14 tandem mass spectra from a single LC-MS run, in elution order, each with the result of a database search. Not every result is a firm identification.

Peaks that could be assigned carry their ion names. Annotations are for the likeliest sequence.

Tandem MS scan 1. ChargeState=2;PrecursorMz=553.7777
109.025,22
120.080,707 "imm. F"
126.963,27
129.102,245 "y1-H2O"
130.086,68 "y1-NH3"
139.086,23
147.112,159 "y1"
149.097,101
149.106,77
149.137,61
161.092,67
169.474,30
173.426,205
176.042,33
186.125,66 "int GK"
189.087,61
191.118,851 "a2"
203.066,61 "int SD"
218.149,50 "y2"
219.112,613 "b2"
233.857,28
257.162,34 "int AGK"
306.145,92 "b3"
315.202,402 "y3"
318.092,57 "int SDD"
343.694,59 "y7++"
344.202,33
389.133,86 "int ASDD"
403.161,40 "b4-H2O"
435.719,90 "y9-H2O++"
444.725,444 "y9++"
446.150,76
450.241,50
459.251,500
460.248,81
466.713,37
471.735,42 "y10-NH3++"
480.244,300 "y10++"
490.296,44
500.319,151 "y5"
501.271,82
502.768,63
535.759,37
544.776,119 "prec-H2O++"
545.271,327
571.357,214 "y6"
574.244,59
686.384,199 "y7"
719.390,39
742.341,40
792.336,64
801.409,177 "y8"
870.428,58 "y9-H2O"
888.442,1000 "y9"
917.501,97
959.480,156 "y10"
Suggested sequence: FASDDAGKPAK
Certainty: confident
Molecular formula: C48H75N13O17; Explained intensity: 73%; Bond coverage: 9 of 10; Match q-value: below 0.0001; Protein match: 4-deoxy-L-threo-5-hexosulose-uronate ketol-isomerase (kduI, C0D565)

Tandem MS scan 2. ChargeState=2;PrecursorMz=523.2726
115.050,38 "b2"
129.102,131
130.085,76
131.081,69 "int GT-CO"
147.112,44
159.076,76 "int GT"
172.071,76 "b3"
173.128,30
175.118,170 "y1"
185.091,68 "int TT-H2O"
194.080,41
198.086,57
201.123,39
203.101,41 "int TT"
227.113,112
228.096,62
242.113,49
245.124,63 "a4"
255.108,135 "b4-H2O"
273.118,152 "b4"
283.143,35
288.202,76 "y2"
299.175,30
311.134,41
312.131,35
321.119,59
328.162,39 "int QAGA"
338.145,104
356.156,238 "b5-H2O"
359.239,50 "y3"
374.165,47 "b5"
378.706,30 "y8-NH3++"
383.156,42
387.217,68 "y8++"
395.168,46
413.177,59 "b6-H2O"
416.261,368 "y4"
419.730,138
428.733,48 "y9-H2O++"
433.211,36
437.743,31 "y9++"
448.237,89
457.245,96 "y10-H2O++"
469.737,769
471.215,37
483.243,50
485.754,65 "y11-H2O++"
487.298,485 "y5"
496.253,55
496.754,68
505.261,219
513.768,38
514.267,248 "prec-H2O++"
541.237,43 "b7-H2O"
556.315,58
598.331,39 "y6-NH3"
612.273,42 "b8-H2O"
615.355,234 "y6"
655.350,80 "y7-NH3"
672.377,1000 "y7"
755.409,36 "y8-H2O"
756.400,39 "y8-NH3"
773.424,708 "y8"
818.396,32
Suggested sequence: GGGTTGQAGAIR
Certainty: confident
Molecular formula: C41H72N16O16; Explained intensity: 66%; Bond coverage: 10 of 11; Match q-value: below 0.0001

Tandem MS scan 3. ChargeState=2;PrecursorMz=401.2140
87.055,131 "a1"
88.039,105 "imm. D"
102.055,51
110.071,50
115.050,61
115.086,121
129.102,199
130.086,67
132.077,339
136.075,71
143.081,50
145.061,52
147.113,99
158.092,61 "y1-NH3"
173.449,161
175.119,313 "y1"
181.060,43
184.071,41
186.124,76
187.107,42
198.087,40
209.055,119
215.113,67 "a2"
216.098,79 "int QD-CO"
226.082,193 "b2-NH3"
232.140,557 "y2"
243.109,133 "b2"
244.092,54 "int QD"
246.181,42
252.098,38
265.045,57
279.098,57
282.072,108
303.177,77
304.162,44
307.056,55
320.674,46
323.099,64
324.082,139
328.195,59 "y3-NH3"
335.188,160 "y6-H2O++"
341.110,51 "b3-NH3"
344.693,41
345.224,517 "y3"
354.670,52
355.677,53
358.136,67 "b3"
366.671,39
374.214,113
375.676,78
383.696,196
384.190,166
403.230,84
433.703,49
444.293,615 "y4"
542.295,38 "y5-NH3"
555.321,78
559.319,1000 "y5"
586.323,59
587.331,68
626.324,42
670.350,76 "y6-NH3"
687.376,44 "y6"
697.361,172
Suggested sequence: NQDVIGR
Certainty: confident
Molecular formula: C32H56N12O12; Explained intensity: 54%; Bond coverage: 6 of 6; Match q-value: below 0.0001; Protein match: NrtA/SsuA/CpmA family ABC transporter substrate-binding protein (WMQ36_09740, A0ABV1D4E4)

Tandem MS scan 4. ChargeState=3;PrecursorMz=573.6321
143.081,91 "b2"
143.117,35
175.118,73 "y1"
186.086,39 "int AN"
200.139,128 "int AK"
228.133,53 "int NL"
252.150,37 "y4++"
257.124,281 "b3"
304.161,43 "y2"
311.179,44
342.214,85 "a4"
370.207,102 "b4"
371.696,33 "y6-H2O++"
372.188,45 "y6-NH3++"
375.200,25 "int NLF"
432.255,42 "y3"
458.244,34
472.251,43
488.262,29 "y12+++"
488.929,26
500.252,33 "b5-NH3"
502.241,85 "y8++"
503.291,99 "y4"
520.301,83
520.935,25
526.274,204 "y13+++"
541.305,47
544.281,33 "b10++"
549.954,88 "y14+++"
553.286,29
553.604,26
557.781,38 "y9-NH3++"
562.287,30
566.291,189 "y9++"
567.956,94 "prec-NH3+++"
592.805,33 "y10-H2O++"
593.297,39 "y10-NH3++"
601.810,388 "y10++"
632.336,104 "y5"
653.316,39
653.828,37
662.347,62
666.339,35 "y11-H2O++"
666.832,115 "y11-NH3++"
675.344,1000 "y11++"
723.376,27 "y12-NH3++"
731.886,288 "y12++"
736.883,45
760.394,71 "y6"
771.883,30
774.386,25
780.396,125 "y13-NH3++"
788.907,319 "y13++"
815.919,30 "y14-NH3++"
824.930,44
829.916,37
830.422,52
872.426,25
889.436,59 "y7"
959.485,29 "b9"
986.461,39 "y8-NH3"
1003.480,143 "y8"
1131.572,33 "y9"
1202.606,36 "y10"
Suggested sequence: AANLFAKNEQEAKER
Certainty: confident
Molecular formula: C73H119N23O25; Explained intensity: 86%; Bond coverage: 14 of 14; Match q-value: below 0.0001; Protein match: Pyruvate synthase (nifJ, C0D1Y1)

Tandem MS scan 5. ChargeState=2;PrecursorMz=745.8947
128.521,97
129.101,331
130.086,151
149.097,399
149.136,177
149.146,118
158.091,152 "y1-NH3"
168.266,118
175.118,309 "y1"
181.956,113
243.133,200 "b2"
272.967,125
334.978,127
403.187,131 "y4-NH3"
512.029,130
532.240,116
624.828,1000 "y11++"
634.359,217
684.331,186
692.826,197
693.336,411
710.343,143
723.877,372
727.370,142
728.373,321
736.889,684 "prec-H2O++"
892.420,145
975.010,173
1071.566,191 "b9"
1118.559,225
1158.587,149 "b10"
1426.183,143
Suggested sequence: LEISREETISGTR
Certainty: confident
Molecular formula: C61H107N19O24; Explained intensity: 38%; Bond coverage: 4 of 12; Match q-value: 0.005

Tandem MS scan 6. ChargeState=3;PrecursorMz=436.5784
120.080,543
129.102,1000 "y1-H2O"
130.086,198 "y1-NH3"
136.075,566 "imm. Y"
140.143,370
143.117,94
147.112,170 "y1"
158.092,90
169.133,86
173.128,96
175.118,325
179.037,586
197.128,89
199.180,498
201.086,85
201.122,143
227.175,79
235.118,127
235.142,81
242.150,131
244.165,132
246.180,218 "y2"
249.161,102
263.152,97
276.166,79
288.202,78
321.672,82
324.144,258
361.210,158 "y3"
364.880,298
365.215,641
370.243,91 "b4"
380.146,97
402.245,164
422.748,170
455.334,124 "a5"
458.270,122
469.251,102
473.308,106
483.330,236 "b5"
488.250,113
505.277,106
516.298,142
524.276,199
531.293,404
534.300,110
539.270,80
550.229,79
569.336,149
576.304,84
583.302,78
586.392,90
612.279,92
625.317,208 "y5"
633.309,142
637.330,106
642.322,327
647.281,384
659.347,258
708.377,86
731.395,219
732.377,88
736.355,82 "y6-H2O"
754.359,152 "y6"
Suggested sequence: KIGAIAETYDVK
Certainty: confident
Molecular formula: C59H98N14O19; Explained intensity: 26%; Bond coverage: 7 of 11; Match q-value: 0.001; Protein match: Mannonate dehydratase (ABID13_005307, A0ABV2G5R7)

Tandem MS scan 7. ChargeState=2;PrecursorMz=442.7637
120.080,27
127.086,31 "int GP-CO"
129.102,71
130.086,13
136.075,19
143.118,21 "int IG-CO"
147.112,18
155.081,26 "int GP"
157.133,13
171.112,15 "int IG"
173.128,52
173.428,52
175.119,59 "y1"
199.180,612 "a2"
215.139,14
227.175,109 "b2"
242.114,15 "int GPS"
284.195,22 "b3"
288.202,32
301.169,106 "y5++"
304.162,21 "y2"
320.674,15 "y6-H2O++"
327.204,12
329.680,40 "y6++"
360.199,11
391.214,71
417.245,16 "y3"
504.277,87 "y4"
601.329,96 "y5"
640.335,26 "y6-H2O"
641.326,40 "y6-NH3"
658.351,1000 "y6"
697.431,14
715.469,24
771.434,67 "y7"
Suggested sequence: LIGPSIER
Certainty: confident
Molecular formula: C39H69N11O12; Explained intensity: 85%; Bond coverage: 7 of 7; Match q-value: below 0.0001

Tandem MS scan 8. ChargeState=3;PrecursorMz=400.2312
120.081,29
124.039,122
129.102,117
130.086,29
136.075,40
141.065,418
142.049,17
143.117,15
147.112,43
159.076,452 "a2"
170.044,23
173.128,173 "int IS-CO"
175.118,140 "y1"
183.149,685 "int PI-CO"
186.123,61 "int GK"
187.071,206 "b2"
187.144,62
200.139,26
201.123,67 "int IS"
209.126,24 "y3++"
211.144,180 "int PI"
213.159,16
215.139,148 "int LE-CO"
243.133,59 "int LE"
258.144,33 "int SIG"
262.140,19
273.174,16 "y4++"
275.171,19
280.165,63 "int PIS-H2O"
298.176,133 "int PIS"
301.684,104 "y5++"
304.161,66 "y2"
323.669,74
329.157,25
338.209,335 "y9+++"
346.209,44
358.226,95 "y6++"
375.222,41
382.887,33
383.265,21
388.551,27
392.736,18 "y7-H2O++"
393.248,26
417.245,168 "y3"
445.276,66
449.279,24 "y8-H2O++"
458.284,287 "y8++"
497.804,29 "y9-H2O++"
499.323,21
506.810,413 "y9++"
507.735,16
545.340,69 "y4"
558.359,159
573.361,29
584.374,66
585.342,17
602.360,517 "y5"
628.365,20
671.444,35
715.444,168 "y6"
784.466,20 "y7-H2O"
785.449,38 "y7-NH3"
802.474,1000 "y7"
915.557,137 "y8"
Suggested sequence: GEPISIGKLER
Certainty: confident
Molecular formula: C52H91N15O17; Explained intensity: 78%; Bond coverage: 9 of 10; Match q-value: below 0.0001

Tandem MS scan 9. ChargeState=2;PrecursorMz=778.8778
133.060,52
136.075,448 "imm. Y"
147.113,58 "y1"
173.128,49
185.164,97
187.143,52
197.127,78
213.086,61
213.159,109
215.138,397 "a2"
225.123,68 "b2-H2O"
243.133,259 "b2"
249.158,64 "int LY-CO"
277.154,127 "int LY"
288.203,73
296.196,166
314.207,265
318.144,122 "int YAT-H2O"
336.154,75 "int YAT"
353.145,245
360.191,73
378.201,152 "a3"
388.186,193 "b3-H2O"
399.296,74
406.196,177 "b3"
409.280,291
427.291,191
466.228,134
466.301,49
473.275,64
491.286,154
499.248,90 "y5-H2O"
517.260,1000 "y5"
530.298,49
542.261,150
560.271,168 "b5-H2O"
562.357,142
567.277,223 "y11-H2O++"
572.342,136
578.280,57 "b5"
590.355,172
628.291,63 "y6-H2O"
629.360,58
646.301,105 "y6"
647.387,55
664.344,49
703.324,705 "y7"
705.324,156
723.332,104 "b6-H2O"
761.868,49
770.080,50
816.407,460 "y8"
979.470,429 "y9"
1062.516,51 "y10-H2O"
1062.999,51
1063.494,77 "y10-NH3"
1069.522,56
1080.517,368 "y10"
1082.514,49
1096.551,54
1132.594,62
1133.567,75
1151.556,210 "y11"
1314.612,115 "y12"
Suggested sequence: ELYATYLGEPGSEK
Certainty: confident
Molecular formula: C70H105N15O25; Explained intensity: 63%; Bond coverage: 9 of 13; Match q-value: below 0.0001; Protein match: Iron hydrogenase small subunit (CLOSTASPAR_04877, C0D6I0)

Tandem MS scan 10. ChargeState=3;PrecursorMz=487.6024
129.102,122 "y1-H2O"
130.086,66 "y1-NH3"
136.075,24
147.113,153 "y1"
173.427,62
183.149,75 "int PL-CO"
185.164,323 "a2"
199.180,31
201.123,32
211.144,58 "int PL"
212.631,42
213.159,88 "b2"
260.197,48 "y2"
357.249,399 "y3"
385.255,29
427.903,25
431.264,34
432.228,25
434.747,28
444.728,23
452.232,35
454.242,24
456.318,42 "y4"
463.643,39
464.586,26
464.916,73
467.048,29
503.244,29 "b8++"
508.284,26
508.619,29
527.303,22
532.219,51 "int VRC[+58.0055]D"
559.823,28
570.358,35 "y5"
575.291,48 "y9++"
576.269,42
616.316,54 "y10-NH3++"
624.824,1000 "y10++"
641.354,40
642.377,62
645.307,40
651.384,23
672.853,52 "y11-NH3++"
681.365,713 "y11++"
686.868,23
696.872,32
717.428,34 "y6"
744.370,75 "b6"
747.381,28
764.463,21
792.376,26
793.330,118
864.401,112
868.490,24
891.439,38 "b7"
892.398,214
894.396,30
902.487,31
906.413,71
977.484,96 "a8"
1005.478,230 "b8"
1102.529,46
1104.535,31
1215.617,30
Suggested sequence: VLVRC[+58.0055]DFNVPLK
Certainty: fairly confident

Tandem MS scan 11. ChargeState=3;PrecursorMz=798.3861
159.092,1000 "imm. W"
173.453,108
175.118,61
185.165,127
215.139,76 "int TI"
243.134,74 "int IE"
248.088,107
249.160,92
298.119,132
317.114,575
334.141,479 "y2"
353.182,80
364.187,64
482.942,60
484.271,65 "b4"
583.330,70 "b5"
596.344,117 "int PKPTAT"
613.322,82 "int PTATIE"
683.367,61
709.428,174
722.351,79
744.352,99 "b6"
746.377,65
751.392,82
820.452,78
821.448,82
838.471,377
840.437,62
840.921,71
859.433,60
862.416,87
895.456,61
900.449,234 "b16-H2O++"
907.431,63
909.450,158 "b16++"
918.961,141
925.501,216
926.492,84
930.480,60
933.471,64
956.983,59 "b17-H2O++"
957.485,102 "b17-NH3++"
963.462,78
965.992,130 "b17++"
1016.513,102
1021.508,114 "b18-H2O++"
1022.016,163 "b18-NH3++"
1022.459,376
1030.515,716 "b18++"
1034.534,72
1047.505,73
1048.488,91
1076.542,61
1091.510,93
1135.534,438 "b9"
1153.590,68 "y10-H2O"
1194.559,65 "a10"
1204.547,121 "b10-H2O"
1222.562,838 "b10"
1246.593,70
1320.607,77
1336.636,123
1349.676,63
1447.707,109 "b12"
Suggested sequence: NVNRVC[+58.0055]YDLSPKPTATIEWE
Certainty: tentative
Also possible: NVNRVC[+58.0055]YDISPKPTATIEWE (tentative)

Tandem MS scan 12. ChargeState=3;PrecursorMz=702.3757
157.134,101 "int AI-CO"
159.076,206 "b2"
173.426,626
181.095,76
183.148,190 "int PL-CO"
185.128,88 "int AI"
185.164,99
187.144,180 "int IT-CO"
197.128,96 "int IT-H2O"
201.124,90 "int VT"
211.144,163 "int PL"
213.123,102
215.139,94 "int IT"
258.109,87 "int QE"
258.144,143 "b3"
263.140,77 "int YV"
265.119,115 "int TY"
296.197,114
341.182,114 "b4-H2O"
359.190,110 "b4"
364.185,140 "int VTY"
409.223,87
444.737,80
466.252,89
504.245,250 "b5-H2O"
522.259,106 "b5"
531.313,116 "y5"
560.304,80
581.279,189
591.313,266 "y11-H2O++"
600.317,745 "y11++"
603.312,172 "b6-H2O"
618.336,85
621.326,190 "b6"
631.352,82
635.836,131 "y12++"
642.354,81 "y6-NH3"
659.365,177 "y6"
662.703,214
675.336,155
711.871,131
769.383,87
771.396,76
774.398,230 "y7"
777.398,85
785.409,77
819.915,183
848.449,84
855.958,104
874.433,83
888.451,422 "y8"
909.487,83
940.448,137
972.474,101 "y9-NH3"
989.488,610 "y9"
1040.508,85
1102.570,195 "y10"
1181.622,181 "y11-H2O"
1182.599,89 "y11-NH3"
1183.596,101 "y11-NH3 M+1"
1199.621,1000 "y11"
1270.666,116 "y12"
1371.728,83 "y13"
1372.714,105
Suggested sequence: SAVTYVITAPLTNDQEAAIK
Certainty: confident
Molecular formula: C93H153N23O32; Explained intensity: 68%; Bond coverage: 14 of 19; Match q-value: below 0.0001; Protein match: Phosphoribosylformylglycinamidine synthase (ABID13_000083, A0AA41K4U2)

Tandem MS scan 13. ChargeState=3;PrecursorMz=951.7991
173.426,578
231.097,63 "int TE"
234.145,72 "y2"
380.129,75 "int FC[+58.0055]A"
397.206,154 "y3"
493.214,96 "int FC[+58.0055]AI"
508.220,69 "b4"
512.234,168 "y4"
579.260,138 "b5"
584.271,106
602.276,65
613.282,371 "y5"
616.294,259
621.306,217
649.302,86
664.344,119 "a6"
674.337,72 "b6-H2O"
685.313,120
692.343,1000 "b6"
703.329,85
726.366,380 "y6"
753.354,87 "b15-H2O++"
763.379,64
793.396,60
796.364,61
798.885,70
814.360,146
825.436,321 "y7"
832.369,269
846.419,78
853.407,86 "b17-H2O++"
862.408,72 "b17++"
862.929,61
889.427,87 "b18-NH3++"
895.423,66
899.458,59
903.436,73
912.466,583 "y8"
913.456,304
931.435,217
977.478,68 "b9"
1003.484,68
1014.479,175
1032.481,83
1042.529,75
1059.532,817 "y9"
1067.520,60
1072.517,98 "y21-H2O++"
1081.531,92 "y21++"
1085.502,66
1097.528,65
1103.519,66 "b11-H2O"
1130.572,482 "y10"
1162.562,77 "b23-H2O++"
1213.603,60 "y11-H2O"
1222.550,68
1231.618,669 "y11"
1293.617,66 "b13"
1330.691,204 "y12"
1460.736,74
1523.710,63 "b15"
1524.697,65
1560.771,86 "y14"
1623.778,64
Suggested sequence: AKFC[+58.0055]AIPSTSGTATEVTAFSVITDYSK
Certainty: fairly confident

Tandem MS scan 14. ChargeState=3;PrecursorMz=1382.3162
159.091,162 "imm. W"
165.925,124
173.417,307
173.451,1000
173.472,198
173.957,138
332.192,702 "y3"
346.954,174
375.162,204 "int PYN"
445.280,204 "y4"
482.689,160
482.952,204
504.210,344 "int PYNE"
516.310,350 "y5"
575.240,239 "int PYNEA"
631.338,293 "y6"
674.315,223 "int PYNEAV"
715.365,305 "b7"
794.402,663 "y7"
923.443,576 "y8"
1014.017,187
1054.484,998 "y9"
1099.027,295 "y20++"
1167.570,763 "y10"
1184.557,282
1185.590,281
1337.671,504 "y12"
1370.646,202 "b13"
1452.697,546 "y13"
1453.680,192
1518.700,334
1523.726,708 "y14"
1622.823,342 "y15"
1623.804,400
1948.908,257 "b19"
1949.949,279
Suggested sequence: ISEEAGKPSADVWFGGTTDPYNEAVADGLLMEYDAINAK
Certainty: fairly confident
Molecular formula: C183H274N44O64S; Explained intensity: 68%; Bond coverage: 15 of 38; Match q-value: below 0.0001; Protein match: Extracellular solute-binding protein (ABID13_003562, A0AA41FKY5)

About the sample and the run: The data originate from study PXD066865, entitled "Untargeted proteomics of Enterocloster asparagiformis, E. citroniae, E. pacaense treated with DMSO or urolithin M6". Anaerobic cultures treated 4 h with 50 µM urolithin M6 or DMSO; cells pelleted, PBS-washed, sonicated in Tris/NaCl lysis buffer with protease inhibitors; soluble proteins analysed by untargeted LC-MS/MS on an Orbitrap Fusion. Cleaved with trypsin. Instrument | Orbitrap Fusion.